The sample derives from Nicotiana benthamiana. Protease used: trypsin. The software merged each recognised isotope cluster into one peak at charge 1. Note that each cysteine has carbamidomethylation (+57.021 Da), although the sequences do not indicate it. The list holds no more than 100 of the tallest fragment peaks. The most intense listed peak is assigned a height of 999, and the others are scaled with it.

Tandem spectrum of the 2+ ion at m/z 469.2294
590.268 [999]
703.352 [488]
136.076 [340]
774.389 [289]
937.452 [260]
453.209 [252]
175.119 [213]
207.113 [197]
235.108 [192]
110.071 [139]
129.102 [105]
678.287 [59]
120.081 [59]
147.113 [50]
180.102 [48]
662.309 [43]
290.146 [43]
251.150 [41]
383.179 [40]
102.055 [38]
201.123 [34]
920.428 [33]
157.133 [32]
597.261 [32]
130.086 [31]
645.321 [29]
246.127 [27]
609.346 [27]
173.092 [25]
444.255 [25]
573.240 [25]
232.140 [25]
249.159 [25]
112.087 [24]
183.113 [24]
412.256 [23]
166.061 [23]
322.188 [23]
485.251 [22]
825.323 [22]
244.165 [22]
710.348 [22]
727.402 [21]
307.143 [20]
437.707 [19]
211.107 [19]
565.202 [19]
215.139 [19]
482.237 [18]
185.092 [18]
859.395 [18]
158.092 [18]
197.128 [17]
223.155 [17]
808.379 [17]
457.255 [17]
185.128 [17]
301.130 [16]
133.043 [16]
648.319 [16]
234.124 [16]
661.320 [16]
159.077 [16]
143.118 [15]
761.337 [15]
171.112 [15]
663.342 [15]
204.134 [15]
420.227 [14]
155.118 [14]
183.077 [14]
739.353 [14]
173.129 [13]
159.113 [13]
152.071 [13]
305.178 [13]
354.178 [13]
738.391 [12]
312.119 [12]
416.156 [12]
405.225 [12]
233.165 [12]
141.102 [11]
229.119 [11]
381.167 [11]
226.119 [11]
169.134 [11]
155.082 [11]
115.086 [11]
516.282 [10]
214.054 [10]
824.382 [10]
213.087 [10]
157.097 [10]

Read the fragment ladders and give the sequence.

A neutral mass of 936.444 Da follows from the precursor at m/z 469.2294 with charge 2+.

y ladder, starting at 19.018 for water plus a proton, read from the C-terminus:
y1 175.119: +156.101 = R
y2 290.146: +115.027 = D
y3 453.209: +163.063 = Y
y4 590.268: +137.059 = H
y5 703.352: +113.084 = L/I
y6 774.389: +71.037 = A
Last y -> MH+ (whole peptide): 163.06 = Y

Reading the b ions from the N-terminus, with a proton (1.007) as the start:
b2 235.108: +234.101 = a gap consistent with A + Y, or F + S, or H + P
b4 485.251: +250.143 = a gap consistent with H + L/I
b5 648.319: +163.068 = Y
Last b -> MH+ - H2O (whole peptide): 271.12 = a gap consistent with D + R

Peptide: YAIHYDR | calculated mass: 936.445 Da. Note that the steps do not separate L from I.

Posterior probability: 99%
Fragment matches: 110.071 immonium H; 112.087 immonium R-NH3; 136.076 immonium Y; 157.133 int(AI-CO); 158.092 y1-NH3; 175.119 y1; 185.128 int(AI); 207.113 a2; 223.155 int(IH-CO); 234.124 b4-H2O²⁺; 235.108 b2; 251.150 int(IH); 290.146 y2; 301.130 int(HY); 322.188 int(AIH); 416.156 int(HYD); 453.209 y3; 457.255 a4; 485.251 b4; 573.240 y4-NH3; 590.268 y4; 648.319 b5; 703.352 y5; 774.389 y6; 937.452 prec